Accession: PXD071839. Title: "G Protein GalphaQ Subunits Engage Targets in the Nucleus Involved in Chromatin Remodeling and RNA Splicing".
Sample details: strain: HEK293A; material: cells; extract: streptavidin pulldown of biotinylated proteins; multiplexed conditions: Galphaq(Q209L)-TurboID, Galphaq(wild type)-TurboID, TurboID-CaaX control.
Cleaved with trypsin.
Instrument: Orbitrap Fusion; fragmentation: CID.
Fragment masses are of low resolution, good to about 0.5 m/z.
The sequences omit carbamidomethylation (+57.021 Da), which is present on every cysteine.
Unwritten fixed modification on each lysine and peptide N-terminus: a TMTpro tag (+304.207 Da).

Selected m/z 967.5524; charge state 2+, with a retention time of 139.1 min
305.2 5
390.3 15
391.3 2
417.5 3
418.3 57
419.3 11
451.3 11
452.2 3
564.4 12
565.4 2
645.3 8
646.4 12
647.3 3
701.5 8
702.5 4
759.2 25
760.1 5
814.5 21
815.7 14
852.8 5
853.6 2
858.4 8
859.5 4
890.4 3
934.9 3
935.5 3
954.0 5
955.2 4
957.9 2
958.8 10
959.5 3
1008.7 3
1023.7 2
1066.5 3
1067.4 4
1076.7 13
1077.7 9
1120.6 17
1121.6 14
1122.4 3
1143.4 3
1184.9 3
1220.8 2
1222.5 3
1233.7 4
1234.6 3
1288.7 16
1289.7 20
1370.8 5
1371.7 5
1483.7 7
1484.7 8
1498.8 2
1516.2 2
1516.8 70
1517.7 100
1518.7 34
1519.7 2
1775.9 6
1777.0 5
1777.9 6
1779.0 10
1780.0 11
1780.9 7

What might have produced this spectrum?
IPMPDFDLHLK (99%)

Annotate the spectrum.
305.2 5 unknown
390.3 15 a(1)
391.3 2 unknown
417.5 3 unknown
418.3 57 b(1)
419.3 11 b(1) isotope
451.3 11 y(1)
452.2 3 y(1) isotope
564.4 12 y(2)
565.4 2 y(2) isotope
645.3 8 y(8) 2+
646.4 12 b(3)
647.3 3 b(3) isotope
701.5 8 y(3)
702.5 4 y(3) isotope
759.2 25 y(10) 2+
760.1 5 unknown
814.5 21 y(4)
815.7 14 unknown
852.8 5 unknown
853.6 2 unknown
858.4 8 b(5)
859.5 4 b(5) isotope
890.4 3 unknown
934.9 3 unknown
935.5 3 unknown
954.0 5 unknown
955.2 4 unknown
957.9 2 unknown
958.8 10 precursor-H2O 2+
959.5 3 unknown
1008.7 3 unknown
1023.7 2 unknown
1066.5 3 unknown
1067.4 4 unknown
1076.7 13 y(6)
1077.7 9 y(6) isotope
1120.6 17 b(7)
1121.6 14 b(7) isotope
1122.4 3 unknown
1143.4 3 unknown
1184.9 3 unknown
1220.8 2 unknown
1222.5 3 unknown
1233.7 4 b(8)
1234.6 3 b(8) isotope
1288.7 16 y(8)
1289.7 20 unknown
1370.8 5 b(9)
1371.7 5 b(9) isotope
1483.7 7 b(10)
1484.7 8 b(10) isotope
1498.8 2 y(10)-H2O
1516.2 2 unknown
1516.8 70 y(10)
1517.7 100 unknown
1518.7 34 unknown
1519.7 2 unknown
1775.9 6 unknown
1777.0 5 unknown
1777.9 6 unknown
1779.0 10 unknown
1780.0 11 unknown
1780.9 7 unknown